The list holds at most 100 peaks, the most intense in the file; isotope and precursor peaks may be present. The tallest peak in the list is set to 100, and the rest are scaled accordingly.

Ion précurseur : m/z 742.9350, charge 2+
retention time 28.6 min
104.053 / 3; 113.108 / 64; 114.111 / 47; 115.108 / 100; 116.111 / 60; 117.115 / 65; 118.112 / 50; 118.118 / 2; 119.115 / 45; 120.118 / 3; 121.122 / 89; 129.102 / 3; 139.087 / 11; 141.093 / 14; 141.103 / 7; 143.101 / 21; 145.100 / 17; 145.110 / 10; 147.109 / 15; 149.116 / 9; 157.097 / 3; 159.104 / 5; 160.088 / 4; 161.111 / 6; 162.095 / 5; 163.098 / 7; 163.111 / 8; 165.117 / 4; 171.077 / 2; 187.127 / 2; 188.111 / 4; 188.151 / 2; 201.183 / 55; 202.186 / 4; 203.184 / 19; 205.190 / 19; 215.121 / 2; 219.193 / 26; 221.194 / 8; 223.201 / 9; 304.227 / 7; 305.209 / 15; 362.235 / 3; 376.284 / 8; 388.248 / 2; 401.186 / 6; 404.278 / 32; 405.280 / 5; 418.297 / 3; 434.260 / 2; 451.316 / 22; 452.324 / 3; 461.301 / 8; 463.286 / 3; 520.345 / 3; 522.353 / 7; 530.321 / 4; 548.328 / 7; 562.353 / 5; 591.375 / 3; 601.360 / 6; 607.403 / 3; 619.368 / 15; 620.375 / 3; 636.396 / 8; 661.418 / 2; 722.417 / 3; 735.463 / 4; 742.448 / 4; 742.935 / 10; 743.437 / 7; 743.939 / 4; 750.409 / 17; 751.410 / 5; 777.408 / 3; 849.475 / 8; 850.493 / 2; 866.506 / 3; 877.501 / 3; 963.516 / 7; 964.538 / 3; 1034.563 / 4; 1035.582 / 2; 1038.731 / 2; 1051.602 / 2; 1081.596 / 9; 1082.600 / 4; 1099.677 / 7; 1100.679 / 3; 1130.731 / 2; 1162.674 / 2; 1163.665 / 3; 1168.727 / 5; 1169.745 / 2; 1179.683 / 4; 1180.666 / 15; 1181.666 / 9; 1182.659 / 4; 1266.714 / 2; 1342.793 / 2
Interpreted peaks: y1 at 451.32, y2 at 522.35, y3 at 636.40, y4 at 735.46, y5 at 866.51, y8 at 1081.60, b1 at 404.28, b2 at 461.30, b3 at 548.33, b4 at 619.37, b5 at 750.41, b6 at 849.48, b7 at 963.52, b8 at 1034.56, b3-18 at 530.32, b4-18 at 601.36, a1 at 376.28, a4 at 591.38, a5 at 722.42, p(2+) at 742.94, imm. M at 104.05, intact tag at 305.21, reporter ion at 113.11, reporter ion at 114.11, reporter ion at 115.11, reporter ion at 116.11, reporter ion at 117.12, reporter ion at 118.11, reporter ion at 118.12, reporter ion at 119.12, reporter ion at 120.12, reporter ion at 121.12, b1 isotope at 405.28, b4 isotope at 620.38, p(2+) isotope at 743.44, p(2+) 2nd isotope at 743.94, b5 isotope at 751.41, y8 isotope at 1082.60
Likeliest peptide: [iTRAQ8plex]-VGSAMVNAK[iTRAQ8plex]
Chance of being right: 99%
PTMs: an iTRAQ 8-plex tag on the N-terminus and an iTRAQ 8-plex tag on K9 | Matched intensity: 64% | Backbone bonds with an ion: 8 of 8 | Organism: Homo sapiens | Measured neutral mass: 1483.855 Da | Stretches of unproven order: none

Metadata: This sample is of Homo sapiens origin. Sample conditions: material: uterosacral ligament connective tissue. enzyme=trypsin. Mass spectrometer: Q Exactive.